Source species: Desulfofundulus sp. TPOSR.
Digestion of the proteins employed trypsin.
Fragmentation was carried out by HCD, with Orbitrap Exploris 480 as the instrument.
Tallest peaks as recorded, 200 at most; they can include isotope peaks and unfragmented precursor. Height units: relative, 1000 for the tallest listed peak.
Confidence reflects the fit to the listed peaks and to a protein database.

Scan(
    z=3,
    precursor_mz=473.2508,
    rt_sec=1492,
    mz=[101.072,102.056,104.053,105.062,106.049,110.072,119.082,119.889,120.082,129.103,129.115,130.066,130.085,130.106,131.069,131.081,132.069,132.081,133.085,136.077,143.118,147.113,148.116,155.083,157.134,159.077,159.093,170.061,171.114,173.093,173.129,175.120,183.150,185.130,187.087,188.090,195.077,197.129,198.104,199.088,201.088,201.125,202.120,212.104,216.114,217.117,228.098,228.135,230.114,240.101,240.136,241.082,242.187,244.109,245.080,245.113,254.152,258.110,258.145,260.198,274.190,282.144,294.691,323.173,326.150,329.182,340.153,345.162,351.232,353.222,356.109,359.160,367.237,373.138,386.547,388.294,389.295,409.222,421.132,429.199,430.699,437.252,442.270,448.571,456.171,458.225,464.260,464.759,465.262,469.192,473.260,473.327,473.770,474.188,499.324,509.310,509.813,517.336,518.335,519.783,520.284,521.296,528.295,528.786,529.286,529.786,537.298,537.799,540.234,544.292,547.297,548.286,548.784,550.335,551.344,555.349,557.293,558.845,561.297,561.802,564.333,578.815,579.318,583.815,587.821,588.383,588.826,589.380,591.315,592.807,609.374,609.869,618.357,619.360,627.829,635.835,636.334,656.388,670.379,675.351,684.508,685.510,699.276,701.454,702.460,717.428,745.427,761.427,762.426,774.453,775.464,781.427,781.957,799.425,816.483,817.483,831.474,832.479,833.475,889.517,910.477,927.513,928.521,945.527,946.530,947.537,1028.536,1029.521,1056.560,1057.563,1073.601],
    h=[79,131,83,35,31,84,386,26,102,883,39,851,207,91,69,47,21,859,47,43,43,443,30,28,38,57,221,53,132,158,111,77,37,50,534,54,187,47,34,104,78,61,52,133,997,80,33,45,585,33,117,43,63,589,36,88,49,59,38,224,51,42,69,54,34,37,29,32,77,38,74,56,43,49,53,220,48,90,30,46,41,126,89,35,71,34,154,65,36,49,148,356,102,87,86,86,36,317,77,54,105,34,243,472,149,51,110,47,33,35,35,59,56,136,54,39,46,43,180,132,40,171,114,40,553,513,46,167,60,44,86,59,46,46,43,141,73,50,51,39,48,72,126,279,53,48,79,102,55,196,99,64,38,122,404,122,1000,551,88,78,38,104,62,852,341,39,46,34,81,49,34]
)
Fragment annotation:
m/z 147.113: y(1)+ +K
m/z 260.198: y(2)+ +L
m/z 388.294: y(3)+ +K
m/z 517.336: y(4)+ +E
m/z 294.691: y(5)++ +A
m/z 701.454: y(6)+ +L
m/z 351.232: y(6)++
m/z 816.483: y(7)+ +D
m/z 945.527: y(8)+ +E
m/z 537.298: y(9)++ +Q
m/z 587.821: y(10)++ +T
m/z 244.109: b(2)+ +GW
m/z 129.103: y(1)-H2O+
m/z 130.085: y(1)-NH3+
m/z 242.187: y(2)-H2O+
m/z 499.324: y(4)-H2O+
m/z 927.513: y(8)-H2O+
m/z 464.260: y(8)-H2O++
m/z 1056.560: y(9)-NH3+
m/z 528.295: y(9)-H2O++
m/z 528.786: y(9)-NH3++
m/z 578.815: y(10)-H2O++
m/z 699.276: b(6)-H2O+
m/z 216.114: a(2)+
m/z 157.134: internal-LA-CO
m/z 173.093: internal-AE-CO
m/z 185.130: internal-LA
m/z 201.088: internal-AE
m/z 202.120: internal-TQ-CO
m/z 212.104: internal-TQ-H2O
m/z 230.114: internal-TQ
m/z 240.136: internal-EK-H2O
m/z 258.110: internal-QE
m/z 258.145: internal-EK
m/z 329.182: internal-AEK
m/z 359.160: internal-TQE
m/z 373.138: internal-QED
m/z 429.199: internal-EDLA
m/z 442.270: internal-LAEK
m/z 474.188: internal-TQED
m/z 101.072: Imm-Q
m/z 102.056: Imm-E
m/z 159.093: Imm-W
m/z 148.116: y(1)+ iso1
m/z 217.117: a(2)+ iso1
m/z 245.113: b(2)+ iso1
m/z 389.295: y(3)+ iso1
m/z 464.759: y(8)-H2O++ iso1
m/z 465.262: y(8)-H2O++ iso2
m/z 518.335: y(4)+ iso1
m/z 529.286: y(9)-NH3++ iso1
m/z 529.786: y(9)-NH3++ iso2
m/z 537.799: y(9)++ iso1
m/z 579.318: y(10)-H2O++ iso1
m/z 702.460: y(6)+ iso1
m/z 817.483: y(7)+ iso1
m/z 928.521: y(8)-H2O+ iso1
m/z 946.530: y(8)+ iso1
m/z 947.537: y(8)+ iso2
m/z 1057.563: y(9)-NH3+ iso1
Ranking:
1. GWTQEDLAEKLK, 99%
Modified residues: none
Monoisotopic mass: 1416.7249 Da
Precursor mass error: +4.0 ppm
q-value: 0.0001
From protein: Transcriptional regulator, contains XRE-family HTH domain (SAMN02745219_03010, A0A1M6KZK6)
Position in protein: 20-31
Precursor neutral mass: 1416.731 Da